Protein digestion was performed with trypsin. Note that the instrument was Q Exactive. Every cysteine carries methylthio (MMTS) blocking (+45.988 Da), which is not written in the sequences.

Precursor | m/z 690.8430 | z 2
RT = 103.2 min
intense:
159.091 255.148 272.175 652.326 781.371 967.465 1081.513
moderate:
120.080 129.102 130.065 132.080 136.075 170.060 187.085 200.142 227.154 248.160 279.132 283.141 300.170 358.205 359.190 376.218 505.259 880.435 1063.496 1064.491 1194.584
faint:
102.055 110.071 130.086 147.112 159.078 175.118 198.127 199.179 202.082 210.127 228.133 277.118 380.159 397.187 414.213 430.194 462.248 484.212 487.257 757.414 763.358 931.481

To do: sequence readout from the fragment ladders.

The uncharged mass of the precursor at m/z 690.8430 (2+) is 1379.671 Da.

y series, read from the C-terminus, beginning at water plus a proton (19.018):
y1 147.112: +128.094 = K
y2 248.160: +101.048 = T
y3 376.218: +128.058 = Q
y4 505.259: +129.041 = E
y5 652.326: +147.067 = F
y6 781.371: +129.045 = E
y7 880.435: +99.064 = V
y8 967.465: +87.030 = S
y9 1081.513: +114.048 = N
y10 1194.584: +113.071 = L/I
Difference between MH+ and the last y ion: 186.09 = W

Reading the b ions from the N-terminus, with a proton (1.007) as the start:
b2 300.170: +299.163 = perhaps L/I + W (order unknown)
b3 414.213: +114.043 = N

The peptide matched here is WLNSVEFEQTK; its mass is calculated as 1379.672 Da. The mass differences alone cannot distinguish L from I.

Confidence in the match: firm
Peak assignments:
y1: 147.112
y2: 248.160
y3: 376.218
y4: 505.259
y5: 652.326
y6: 781.371
y7: 880.435
y8: 967.465
y9: 1081.513
y10: 1194.584
b2: 300.170
b3: 414.213
y1-H2O: 129.102
y1-NH3: 130.086
y3-H2O: 358.205
y3-NH3: 359.190
y6-H2O: 763.358
y9-H2O: 1063.496
y9-NH3: 1064.491
b3-NH3: 397.187
b4-NH3: 484.212
a2: 272.175
int. NS: 202.082
int. LN: 228.133
int. EF: 277.118
int. NSVE: 430.194
imm. E: 102.055
imm. F: 120.080
imm. W: 159.091